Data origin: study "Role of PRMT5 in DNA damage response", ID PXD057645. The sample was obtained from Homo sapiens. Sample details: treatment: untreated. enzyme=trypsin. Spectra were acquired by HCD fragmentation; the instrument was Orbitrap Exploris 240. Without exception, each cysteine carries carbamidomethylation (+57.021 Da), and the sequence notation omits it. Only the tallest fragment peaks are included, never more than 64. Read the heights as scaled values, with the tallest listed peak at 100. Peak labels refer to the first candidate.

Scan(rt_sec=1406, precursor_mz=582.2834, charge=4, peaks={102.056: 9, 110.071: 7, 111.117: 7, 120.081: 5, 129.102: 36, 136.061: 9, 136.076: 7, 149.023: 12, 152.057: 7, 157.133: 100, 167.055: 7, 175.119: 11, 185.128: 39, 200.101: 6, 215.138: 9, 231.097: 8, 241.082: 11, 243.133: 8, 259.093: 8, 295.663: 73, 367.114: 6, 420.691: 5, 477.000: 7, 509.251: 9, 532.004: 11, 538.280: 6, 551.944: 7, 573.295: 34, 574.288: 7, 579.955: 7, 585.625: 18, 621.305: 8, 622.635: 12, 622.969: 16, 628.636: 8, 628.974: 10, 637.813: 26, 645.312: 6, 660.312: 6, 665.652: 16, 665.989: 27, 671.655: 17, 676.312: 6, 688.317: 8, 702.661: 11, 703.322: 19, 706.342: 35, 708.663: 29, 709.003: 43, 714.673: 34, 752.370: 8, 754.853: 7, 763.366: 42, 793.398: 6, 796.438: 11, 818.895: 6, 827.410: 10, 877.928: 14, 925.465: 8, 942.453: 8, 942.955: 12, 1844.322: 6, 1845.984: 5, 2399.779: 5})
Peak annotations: 157.133 [a2], 295.663 [y4++], 763.366 [y12++], 185.128 [b2], 706.342 [y11++], 714.673 [y17+++], 573.295 [y9++], 637.813 [y10++], 585.625 [y14+++], 671.655 [y16+++], 877.928 [y14++], 942.955 [y15++ isotope], 175.119 [y1], 241.082 [internal-EE-H2O], 827.410 [y13++], 628.974 [y15+++ isotope], 102.056 [immonium E], 215.138 [internal-LE-CO], 509.251 [y12+++], 231.097 [internal-ET], 752.370 [y18+++], 259.093 [internal-EE], 628.636 [y15+++], 243.133 [internal-LE], 688.317 [y5-NH3], 942.453 [y15++], 551.944 [y13+++], 110.071 [immonium H], 754.853 [y12-NH3++], 818.895 [y13-NH3++], 200.101 [internal-AQ]
Suggested sequence: ALEEETKNHEAQIQDMRQR (confident, 99%)
PTMs: none
Molecular formula: C94H156N32O35S
Monoisotopic mass: 2325.1132 Da
Share of listed intensity explained: 61%
Bonds covered: 12 of 18
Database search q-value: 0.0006
Precursor neutral mass: 2325.104 Da
Order not fixed by the main ion series: A11-D15, M16-Q18